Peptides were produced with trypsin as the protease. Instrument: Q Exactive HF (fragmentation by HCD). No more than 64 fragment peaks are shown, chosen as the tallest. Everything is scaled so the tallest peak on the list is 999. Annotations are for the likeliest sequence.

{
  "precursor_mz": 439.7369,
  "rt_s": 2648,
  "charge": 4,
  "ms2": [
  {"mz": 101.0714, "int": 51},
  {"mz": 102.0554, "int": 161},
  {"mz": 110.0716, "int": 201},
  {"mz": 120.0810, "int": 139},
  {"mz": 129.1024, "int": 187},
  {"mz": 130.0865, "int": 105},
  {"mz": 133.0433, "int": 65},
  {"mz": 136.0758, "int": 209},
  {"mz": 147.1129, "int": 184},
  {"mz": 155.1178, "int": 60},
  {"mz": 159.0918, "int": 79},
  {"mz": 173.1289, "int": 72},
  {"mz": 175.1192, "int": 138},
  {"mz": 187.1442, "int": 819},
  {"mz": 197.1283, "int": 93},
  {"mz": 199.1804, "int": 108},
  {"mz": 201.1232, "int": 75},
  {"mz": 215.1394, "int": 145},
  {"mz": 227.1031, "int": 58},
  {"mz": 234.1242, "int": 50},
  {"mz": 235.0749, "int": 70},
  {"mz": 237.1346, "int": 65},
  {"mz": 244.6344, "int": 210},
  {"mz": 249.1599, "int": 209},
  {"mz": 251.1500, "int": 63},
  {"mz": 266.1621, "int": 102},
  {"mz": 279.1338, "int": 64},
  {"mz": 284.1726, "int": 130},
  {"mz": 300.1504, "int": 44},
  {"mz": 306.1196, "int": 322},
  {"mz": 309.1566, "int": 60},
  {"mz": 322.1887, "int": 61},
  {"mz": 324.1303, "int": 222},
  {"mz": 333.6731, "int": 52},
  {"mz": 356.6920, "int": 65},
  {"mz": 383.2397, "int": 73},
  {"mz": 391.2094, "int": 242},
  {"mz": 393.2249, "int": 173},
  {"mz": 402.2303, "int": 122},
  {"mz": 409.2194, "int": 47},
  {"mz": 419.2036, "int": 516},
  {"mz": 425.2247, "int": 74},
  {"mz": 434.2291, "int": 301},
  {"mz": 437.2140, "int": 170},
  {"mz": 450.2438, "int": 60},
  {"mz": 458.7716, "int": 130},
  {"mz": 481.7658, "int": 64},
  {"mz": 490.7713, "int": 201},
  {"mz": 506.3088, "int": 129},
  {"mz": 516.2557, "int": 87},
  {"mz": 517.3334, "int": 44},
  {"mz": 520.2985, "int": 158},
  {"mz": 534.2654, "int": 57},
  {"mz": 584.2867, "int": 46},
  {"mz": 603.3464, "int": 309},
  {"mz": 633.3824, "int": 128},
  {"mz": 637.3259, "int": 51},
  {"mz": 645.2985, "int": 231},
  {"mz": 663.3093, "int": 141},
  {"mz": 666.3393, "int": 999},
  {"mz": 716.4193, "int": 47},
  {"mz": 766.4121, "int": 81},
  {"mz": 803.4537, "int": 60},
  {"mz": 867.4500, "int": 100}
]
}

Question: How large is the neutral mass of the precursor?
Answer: Taking the proton mass 1.00728 off the m/z and then multiplying by 4 gives 1754.918 Da.

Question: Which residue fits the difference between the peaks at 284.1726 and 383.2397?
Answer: Between the peaks lies a gap of 99.0671, matching valine (V), for which the residue mass is 99.0684.

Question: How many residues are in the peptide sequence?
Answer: Residues: 15.

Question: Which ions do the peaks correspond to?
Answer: 147.1129 = y1+, 284.1726 = y2+, 383.2397 = y3+, 520.2985 = y4+, 633.3824 = y5+, 867.4500 = y7+, 434.2291 = y7++, 490.7713 = y8++, 324.1303 = b3+, 437.2140 = b4+, 534.2654 = b5+, 663.3093 = b6+, 129.1024 = y1-H2O+, 130.0865 = y1-NH3+, 266.1621 = y2-H2O+, 716.4193 = y6-CH4SO+, 803.4537 = y7-CH4SO+, 402.2303 = y7-CH4SO++, 425.2247 = y7-H2O++, 458.7716 = y8-CH4SO++, 481.7658 = y8-H2O++, 306.1196 = b3-H2O+, 419.2036 = b4-H2O+, 516.2557 = b5-H2O+, 645.2985 = b6-H2O+, 102.0554 = a1+, 409.2194 = a4+, 110.0716 = imm H

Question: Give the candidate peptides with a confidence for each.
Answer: EGHLPEILSM[+15.9949]IHVHK
Estimated confidence: 99%

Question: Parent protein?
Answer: Cystine/glutamate transporter (Slc7a11, Q9WTR6), residues 348 to 362.

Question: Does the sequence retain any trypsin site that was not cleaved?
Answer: Missed sites: 0.

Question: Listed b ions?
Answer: b3, b4, b5 and b6.

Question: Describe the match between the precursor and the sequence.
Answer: Referenced to the computed m/z of 439.7357, the error is +2.7 ppm.